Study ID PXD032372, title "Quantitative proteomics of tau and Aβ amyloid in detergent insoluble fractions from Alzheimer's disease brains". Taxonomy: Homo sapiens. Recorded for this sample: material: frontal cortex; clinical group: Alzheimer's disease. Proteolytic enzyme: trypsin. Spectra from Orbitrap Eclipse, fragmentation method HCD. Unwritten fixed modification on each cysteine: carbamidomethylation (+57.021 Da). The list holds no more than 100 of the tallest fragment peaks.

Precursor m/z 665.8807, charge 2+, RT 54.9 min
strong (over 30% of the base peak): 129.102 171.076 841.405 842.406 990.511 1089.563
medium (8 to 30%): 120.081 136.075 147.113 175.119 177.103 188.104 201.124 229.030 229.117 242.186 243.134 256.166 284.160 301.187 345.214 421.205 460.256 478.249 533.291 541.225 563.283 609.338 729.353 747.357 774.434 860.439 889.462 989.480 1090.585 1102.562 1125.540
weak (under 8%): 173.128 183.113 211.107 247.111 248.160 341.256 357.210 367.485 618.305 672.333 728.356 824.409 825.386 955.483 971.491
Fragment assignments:
y1 +K: 147.113
y2 +T: 248.160
y5 +GDL: 533.291
y7 +LQ: 774.434
y8 +D: 889.462
y9 +T: 990.511
y11^2+ +KV: 609.338
b2 +IK: 242.186
b3 +V: 341.256
y1-18: 129.102
Plausible peptides:
  IKVTDLQGDLTK (confidence 99%)
Monoisotopic mass: 1329.7504 Da
Error: -2.7 ppm
Bonds covered: 8 of 11
Protein match: WD repeat-containing protein 47 (WDR47, O94967)
Position in protein: 866-877
Organism: Homo sapiens